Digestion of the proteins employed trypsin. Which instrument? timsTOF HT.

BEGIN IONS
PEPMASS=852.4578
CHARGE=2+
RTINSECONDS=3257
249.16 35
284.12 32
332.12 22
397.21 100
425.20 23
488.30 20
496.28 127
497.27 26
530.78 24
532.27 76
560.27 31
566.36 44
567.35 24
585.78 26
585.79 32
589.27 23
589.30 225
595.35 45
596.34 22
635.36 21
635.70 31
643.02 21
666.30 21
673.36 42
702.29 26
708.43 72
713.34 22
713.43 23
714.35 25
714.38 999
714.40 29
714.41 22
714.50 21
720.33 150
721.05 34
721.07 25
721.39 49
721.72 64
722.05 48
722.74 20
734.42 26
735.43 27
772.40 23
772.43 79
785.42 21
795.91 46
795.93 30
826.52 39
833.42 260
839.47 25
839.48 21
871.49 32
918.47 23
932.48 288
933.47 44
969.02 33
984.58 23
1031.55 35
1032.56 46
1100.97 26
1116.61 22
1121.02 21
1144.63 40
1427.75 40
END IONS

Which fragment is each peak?
249.16: a2, 397.21: int. PGEL, 496.28: int. PGELV, 532.27: y6, 560.27: b5, 589.30: y7, 673.36: b6, 714.38: y15^2, 720.33: y8, 772.43: b7, 795.91: y16^2, 833.42: y9, 871.49: b8, 932.48: y10, 984.58: b9, 1031.55: y11, 1144.63: y12, 1427.75: y15

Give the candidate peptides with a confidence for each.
{"IYPGELVVIMGPSGSGK": "99%"}